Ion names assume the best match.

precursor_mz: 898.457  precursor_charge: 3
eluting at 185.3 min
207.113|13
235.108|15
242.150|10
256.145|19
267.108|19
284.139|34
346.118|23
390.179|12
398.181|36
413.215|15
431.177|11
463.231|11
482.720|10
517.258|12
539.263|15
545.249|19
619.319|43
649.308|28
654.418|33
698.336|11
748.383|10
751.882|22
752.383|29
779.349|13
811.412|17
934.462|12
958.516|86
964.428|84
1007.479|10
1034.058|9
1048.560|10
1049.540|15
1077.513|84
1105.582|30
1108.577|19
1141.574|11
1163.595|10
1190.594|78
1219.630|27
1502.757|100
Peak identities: 649.308 y5, 748.383 y6, 958.516 y8, 1105.582 y9, 1219.630 y10, 1502.757 y12, 751.882 y12++, 267.108 b2, 463.231 b4, 619.319 b6, 779.349 b7, 390.179 b7++, 964.428 b9, 482.720 b9++, 1077.513 b10, 539.263 b10++, 1190.594 b11, 242.150 internal QI, 256.145 internal PW-CO, 284.139 internal PW, 346.118 internal C(+57.02)GQ, 398.181 internal PWN, 545.249 internal PWNF, 752.383 y12++ isotope
Candidates, best first:
- HEPVGVC(+57.02)GQIIPWNFPLVMQGWK at M+1: 0.90
Modifications: carbamidomethylation on C7; Matched intensity: 79%; Organism: Homo sapiens; Stretches of unproven order: H1-E2, P3-V4, G5-V6, G8-Q9, P12-W13, P16-L17, M19-K23

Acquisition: The material is from Homo sapiens. The sample: material: colon mucosal biopsy (sigmoid colon); clinical group: healthy; treatment: RNAlater; time: 0 min before stabilization; method: label-free nanoLC-MS/MS, Q Exactive Plus, positive HCD. The protease used was trypsin. Which fragmentation method? HCD.